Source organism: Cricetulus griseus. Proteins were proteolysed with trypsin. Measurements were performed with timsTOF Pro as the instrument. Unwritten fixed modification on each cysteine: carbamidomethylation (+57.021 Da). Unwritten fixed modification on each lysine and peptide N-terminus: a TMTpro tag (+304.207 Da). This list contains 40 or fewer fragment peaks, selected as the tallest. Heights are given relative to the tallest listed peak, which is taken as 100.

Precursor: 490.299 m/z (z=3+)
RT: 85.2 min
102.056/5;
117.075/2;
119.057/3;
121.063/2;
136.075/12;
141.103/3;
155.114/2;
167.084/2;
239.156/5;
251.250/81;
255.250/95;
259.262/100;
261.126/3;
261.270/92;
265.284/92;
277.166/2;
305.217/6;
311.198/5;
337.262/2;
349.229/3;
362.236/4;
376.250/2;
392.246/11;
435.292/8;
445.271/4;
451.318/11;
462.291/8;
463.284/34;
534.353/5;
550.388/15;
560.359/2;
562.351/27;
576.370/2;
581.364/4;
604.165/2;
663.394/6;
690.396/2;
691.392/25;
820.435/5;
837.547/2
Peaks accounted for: 451.318: y1, 550.388: y2, 392.246: b1, 463.284: b2, 562.351: b3, 691.392: b4, 820.435: b5, 445.271: b2-H2O, 435.292: a2, 534.353: a3, 663.394: a4, 102.056: immonium E
Plausible peptides: {"SAVEEVVK": "99%"}
Modified residues: only the fixed ones; Calculated mass: 1467.8794 Da; Matched intensity: 23%; Backbone bonds with an ion: 7 of 7; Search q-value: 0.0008; Source protein: E3 ubiquitin protein ligase (Rnf20, G3HJY1); Location: 369-376; Species: Cricetulus griseus; Neutral mass: 1467.875 Da; Stretches of unproven order: none